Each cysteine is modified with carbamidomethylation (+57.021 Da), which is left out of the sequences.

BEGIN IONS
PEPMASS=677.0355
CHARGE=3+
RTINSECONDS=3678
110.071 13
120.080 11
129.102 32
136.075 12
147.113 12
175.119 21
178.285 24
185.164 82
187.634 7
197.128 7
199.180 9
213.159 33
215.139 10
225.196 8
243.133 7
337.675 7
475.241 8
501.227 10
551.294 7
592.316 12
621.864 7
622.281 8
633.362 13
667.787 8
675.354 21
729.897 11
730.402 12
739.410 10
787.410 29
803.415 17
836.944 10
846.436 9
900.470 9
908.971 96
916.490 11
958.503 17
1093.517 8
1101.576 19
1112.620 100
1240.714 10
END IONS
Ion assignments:
  175.119 y1 +R
  475.241 y3 +YH
  675.354 y5 +SL
  803.415 y6 +Q
  916.490 y7 +L
  1112.620 y9 +PV
  1240.714 y10 +K
  729.897 y12^2+ +SM
  787.410 y13^2+ +D
  836.944 y14^2+ +V
  908.971 y16^2+ +GS
  958.503 y17^2+ +V
  213.159 b2 +LV
  185.164 a2
  197.128 int(PV)
  110.071 imm. H
  136.075 imm. Y
  730.402 y12^2+ isotope
ID: LVGSVDSMKPVLQSLYHR
Estimated probability: 0.99
PTMs: none; Share of listed intensity explained: 67%

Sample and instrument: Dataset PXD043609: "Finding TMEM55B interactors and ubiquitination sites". The specimen is from Homo sapiens. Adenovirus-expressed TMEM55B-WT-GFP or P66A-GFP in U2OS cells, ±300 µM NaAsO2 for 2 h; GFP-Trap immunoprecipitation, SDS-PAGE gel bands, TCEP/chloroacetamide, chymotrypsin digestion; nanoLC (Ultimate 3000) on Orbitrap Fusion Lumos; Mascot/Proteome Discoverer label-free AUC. Recorded for this sample: strain: U2OS; material: cells; genotype: overexpression of TMEM55B-GFP; extract: GFP immunoprecipitation, gel bands. The measurements used Orbitrap Fusion Lumos as the mass spectrometer and HCD for fragmentation.